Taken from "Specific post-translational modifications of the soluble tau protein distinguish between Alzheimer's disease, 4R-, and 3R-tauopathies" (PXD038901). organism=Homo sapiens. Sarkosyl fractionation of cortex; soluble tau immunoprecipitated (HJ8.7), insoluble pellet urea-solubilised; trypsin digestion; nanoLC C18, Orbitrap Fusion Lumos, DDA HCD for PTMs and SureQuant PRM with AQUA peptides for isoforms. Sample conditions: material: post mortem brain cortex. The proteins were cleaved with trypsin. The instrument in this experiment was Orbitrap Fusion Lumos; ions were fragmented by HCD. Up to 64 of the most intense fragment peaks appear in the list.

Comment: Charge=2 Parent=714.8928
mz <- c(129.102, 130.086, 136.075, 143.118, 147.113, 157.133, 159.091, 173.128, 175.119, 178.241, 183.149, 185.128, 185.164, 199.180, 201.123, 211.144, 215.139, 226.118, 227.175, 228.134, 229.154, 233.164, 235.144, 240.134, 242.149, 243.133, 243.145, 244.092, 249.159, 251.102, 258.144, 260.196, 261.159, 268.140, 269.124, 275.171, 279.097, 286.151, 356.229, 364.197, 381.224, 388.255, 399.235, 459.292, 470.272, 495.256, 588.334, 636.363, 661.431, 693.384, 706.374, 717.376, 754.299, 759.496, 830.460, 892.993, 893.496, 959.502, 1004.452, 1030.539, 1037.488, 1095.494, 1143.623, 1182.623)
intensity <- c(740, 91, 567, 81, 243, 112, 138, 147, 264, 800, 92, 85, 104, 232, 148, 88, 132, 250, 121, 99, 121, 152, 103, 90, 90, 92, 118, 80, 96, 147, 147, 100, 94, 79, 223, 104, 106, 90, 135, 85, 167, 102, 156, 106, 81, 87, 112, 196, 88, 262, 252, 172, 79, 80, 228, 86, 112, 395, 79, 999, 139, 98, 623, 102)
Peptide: RELAEQTLNNIK (almost certain, 98%)
Modifications: none | Formula: C60H105N19O21 | Theoretical neutral mass: 1427.7732 Da | Mass error: -1.5 ppm | Bonds covered: 7 of 11 | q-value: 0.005 | Protein match: ATP-dependent RNA helicase DDX1 (DDX1, Q92499) | Specificity: one end was not made by the enzyme
Identified fragments: 1030.54 y(9), 129.10 y(1)-H2O, 1143.62 y(10), 959.50 y(8), 706.37 p-NH3++, 147.11 y(1), 830.46 y(7), 269.12 b(2)-NH3, 381.22 b(3)-H2O, 399.24 b(3), 356.23 y(3)-H2O, 260.20 y(2), 130.09 y(1)-NH3, 286.15 b(2), 364.20 b(6)++, 470.27 b(4), 268.14 b(2)-H2O